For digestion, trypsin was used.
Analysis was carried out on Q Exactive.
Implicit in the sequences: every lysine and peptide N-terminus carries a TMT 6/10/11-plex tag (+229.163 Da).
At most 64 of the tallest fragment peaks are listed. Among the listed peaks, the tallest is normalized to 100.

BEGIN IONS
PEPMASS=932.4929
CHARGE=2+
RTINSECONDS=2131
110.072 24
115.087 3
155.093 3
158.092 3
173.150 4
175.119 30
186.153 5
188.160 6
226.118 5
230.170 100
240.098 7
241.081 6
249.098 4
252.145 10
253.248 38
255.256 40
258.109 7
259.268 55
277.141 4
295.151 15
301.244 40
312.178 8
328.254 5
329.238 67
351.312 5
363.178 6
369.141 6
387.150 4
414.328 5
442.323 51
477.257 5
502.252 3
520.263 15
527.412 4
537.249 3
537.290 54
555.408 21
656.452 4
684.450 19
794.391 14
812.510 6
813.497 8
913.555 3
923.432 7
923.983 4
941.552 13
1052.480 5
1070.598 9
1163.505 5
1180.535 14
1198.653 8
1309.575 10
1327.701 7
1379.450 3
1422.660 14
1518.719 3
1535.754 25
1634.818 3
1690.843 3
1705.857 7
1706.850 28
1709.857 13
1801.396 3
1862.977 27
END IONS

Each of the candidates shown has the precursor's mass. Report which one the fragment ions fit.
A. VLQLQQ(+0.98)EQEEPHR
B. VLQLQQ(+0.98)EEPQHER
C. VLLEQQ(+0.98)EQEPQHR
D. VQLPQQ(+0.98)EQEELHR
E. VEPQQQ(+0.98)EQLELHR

Answer: C

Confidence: almost certain
Ions assigned:
mz,ion
110.072,H immonium
158.092,y1-NH3
175.119,y1
226.118,PQ internal
230.170,intact tag
240.098,EQ-H2O internal
258.109,EQ internal
295.151,y2-NH3
301.244,a1
312.178,y2
329.238,b1
363.178,PQH internal
369.141,EQQ(+0.98)-H2O internal
387.150,EQQ(+0.98) internal
414.328,a2
442.323,b2
520.263,y4-NH3
527.412,a3
537.290,y4
555.408,b3
656.452,a4
684.450,b4
794.391,y6
812.510,b5
913.555,a6
923.432,y7
923.983,precursor-NH3^2
941.552,b6
1052.480,y8
1070.598,b7
1163.505,y9-NH3
1180.535,y9
1198.653,b8
1309.575,y10
1327.701,b9
1422.660,y11
1518.719,y12-NH3
1535.754,y12